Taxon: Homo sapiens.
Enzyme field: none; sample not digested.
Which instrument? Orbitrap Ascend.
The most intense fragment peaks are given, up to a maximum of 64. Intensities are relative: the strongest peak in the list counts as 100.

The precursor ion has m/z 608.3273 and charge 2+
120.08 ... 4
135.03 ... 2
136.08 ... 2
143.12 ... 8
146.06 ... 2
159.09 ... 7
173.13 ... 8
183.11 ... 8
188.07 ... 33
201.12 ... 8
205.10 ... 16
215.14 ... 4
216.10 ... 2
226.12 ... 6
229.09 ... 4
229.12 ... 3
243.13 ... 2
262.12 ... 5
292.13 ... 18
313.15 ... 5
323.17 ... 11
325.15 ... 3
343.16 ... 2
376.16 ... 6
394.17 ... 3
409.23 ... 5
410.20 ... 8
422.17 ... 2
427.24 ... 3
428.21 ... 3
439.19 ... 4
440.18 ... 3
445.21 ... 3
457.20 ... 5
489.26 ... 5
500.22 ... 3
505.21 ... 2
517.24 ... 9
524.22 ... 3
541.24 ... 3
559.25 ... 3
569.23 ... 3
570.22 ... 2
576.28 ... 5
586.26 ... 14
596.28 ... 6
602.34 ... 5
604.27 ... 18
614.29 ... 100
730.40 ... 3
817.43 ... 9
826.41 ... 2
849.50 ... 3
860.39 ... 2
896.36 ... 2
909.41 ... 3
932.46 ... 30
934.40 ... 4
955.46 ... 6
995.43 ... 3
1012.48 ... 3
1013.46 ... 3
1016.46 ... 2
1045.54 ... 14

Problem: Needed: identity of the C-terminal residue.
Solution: W, tryptophan.

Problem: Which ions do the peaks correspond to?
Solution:
m/z 143.12: a2
m/z 159.09: Imm-W
m/z 205.10: y1
m/z 489.26: y3
m/z 602.34: y4
m/z 730.40: y5
m/z 817.43: y6
m/z 932.46: y7
m/z 1045.54: y8

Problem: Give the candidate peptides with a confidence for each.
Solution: {"GIIDSQIRQW": "99%"}
Looks chimeric with: EVNNFPPQSW, charge 2, m/z 609.28; its peaks: b2 229.12, y2 292.13, b3 343.16, b4 457.20, y4 517.24, b5 604.27, y5 614.29